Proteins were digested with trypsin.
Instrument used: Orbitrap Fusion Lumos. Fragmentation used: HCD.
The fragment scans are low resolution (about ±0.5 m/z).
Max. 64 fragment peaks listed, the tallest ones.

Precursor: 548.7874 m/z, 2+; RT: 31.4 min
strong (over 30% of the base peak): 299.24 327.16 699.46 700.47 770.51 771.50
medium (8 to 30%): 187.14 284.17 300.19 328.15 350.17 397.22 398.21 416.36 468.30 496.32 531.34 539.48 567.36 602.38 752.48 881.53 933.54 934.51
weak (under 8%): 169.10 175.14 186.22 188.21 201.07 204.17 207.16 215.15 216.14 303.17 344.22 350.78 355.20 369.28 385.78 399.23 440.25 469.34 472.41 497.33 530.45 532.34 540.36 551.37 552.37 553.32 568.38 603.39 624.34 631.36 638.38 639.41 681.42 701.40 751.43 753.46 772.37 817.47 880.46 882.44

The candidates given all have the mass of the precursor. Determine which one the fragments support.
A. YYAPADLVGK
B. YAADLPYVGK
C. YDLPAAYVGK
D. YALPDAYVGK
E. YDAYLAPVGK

Choice A (YYAPADLVGK).

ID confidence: 99%
Labelled peaks: y2 +GK (204.17), y3 +V (303.17), y4 +L (416.36), y5 +D (531.34), y6 +A (602.38), y7 +P (699.46), y7++ (350.17), y8 +A (770.51), y8++ (385.78), y9 +Y (933.54), b2 +YY (327.16), b3 +A (398.21), y2-H2O (186.22), y2-NH3 (187.14), y8-H2O (752.48), a2 (299.24), y5 iso1 (532.34), y6 iso1 (603.39), y7 iso1 (700.47), y8 iso1 (771.50), y9 iso1 (934.51)